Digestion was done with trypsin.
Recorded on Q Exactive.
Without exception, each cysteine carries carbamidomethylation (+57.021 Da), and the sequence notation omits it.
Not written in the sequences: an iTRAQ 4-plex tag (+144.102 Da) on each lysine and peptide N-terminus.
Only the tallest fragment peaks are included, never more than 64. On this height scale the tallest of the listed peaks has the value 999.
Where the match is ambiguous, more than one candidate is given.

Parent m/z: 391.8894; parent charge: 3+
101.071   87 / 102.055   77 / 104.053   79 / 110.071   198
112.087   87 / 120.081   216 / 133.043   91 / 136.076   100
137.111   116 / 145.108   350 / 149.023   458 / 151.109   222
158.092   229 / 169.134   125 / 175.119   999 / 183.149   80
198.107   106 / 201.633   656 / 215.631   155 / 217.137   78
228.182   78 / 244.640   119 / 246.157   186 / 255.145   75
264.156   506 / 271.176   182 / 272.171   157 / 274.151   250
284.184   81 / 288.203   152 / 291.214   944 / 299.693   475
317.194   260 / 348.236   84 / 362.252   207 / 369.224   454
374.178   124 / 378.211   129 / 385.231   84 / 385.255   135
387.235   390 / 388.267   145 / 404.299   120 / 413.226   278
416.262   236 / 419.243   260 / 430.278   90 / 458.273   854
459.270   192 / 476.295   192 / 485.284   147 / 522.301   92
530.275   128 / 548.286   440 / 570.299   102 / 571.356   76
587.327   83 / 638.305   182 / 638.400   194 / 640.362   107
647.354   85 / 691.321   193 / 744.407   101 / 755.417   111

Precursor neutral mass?
1172.646 Da, the result of (m/z minus 1.00728) times 3.

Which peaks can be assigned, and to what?
175.119 y1 +R | 288.203 y2 +L | 419.243 y3 +M | 548.286 y4 +E | 647.354 y5 +V | 744.407 y6 +P | 151.109 b1++ +R | 215.631 b2++ +E | 264.156 b3++ +P | 755.417 b5 +VE | 378.211 b5++ | 158.092 y1-NH3 | 271.176 y2-NH3 | 530.275 y4-H2O | 413.226 b2-NH3 | 587.327 precursor++ | 570.299 PVEML internal | 102.055 Imm-E | 104.053 Imm-M | 112.087 Imm-R-NH3 | 145.108 cleaved tag

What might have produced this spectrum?
REPVEMLR
P(correct): 99%